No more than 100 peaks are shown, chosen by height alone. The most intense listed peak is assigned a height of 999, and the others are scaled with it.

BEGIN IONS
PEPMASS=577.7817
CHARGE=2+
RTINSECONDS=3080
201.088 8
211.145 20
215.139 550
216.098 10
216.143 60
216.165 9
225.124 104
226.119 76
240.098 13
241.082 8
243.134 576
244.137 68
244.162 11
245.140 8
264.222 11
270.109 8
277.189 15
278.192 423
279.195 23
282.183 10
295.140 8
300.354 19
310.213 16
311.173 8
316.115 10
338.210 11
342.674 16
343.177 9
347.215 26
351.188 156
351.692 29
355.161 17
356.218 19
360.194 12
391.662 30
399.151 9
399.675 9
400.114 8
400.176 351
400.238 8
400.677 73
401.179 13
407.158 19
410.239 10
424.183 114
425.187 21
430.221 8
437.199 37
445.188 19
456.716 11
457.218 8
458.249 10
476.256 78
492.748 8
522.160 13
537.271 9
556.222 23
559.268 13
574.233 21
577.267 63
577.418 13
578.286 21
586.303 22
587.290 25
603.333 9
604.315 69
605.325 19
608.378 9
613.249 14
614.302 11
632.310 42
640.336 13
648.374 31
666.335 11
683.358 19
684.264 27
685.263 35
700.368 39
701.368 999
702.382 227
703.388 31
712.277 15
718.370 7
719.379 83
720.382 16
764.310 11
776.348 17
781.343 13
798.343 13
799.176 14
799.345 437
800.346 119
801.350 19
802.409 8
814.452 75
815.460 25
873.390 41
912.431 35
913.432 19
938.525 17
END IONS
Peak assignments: 278.192 = y2 +PR[Label:13C(6)] | 445.188 = y3 +S[Phospho] | 574.233 = y4 +E | 799.345 = y6 +PQ | 400.176 = y6(2+) | 912.431 = y7 +I | 456.716 = y7(2+) | 243.134 = b2 +EL | 356.218 = b3 +I | 347.215 = y3-H3PO4 | 476.256 = y4-H3PO4 | 556.222 = y4-H2O | 604.315 = y5-H3PO4 | 685.263 = y5-NH3 | 701.368 = y6-H3PO4 | 351.188 = y6-H3PO4(2+) | 391.662 = y6-NH3(2+) | 814.452 = y7-H3PO4 | 225.124 = b2-H2O | 338.210 = b3-H2O | 215.139 = a2 | 211.145 = IP internal | 226.119 = PQ internal | 355.161 = PQE internal | 522.160 = PQES[Phospho] internal | 216.143 = a2+i | 244.137 = b2+i | 245.140 = b2+2i | 279.195 = y2+i | 351.692 = y6-H3PO4(2+)+i | 400.677 = y6(2+)+i | 401.179 = y6(2+)+2i | 457.218 = y7(2+)+i | 605.325 = y5-H3PO4+i | 800.346 = y6+i | 801.350 = y6+2i | 815.460 = y7-H3PO4+i | 913.432 = y7+i
Match: ELIPQES[Phospho]PR[Label:13C(6)]
Match confidence: near certain
PTMs: phosphorylation on S7 and a heavy SILAC label on R9; Calculated mass: 1153.5476 Da; Mass error: +1.1 ppm; Backbone bonds with an ion: 5 of 8; Species: Homo sapiens

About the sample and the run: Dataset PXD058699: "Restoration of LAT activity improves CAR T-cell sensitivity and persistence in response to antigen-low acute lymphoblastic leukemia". The sample was prepared from Homo sapiens. Experimental condition: strain: Jurkat (CD22BBz CAR clone) co-incubated with NALM6; material: cells; time: 15 min co-incubation; extract: phosphopeptides (TiO2 and Fe-NTA enrichment); fraction: high pH fraction 6. The peptides result from digestion with trypsin. For these measurements the instrument was Q Exactive HF-X and fragmentation was done by HCD.